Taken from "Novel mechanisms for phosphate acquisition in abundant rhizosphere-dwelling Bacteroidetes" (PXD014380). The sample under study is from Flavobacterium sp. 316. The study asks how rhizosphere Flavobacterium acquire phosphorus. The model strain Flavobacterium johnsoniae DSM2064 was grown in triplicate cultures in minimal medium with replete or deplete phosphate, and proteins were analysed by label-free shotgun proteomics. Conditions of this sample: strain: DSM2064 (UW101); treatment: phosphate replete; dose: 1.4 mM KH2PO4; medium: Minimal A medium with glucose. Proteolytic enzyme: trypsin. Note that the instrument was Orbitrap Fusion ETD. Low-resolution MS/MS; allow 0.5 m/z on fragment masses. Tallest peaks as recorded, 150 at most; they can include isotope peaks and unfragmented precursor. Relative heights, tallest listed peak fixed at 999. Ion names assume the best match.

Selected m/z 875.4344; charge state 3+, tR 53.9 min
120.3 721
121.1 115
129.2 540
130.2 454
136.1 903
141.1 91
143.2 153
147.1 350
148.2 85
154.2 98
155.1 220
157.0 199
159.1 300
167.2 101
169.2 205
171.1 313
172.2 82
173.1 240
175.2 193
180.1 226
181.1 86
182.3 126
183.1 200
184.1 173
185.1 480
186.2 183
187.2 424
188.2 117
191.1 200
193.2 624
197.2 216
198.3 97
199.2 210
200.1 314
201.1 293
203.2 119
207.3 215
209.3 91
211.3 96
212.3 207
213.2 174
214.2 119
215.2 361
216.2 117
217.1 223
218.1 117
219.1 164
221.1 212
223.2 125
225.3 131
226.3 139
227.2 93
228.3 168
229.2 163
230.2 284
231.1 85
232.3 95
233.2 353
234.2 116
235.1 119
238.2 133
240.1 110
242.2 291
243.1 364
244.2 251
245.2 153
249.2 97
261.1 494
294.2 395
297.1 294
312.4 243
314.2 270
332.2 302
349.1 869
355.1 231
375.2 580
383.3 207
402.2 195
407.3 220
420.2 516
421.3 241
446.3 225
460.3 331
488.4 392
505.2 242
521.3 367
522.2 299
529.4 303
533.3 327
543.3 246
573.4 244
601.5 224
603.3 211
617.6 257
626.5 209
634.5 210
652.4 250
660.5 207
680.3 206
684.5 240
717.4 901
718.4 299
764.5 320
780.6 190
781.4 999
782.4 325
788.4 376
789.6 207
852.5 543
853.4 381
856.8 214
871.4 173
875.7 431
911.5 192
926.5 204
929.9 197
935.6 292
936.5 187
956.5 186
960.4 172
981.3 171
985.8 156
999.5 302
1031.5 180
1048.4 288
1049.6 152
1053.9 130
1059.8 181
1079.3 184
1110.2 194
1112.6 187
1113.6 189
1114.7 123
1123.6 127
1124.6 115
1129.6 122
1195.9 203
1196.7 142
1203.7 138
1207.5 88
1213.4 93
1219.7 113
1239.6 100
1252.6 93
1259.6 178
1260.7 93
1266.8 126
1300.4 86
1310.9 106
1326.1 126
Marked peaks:
147.1: y1
294.2: y2
407.3: y3
521.3: y4
261.1: y4^2+
684.5: y5
781.4: y6
852.5: y7
999.5: y8
1112.6: y9
1259.6: y10
221.1: b2
349.1: b3
420.2: b4
533.3: b5
1239.6: b23^2+
402.2: b4-H2O
193.2: a2
120.3: immonium F
136.1: immonium Y
782.4: y6 13C
853.4: y7 13C
1260.7: y10 13C
Best match: GYQALFLQGGASTAFLM[Oxidation]APYNLM[Oxidation]K
Reliability: 0.99
Elemental formula: C120H182N28O34S2; Calculated mass: 2623.2815 Da; Error: -0.0 ppm; Intensity explained: 26%; Bonds covered: 14 of 23; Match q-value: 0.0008; Source protein: Phosphoserine aminotransferase (serC, A0A444VUA8); Observed mass: 2623.281 Da; Order not fixed by the main ion series: G1-Y2, F6-A14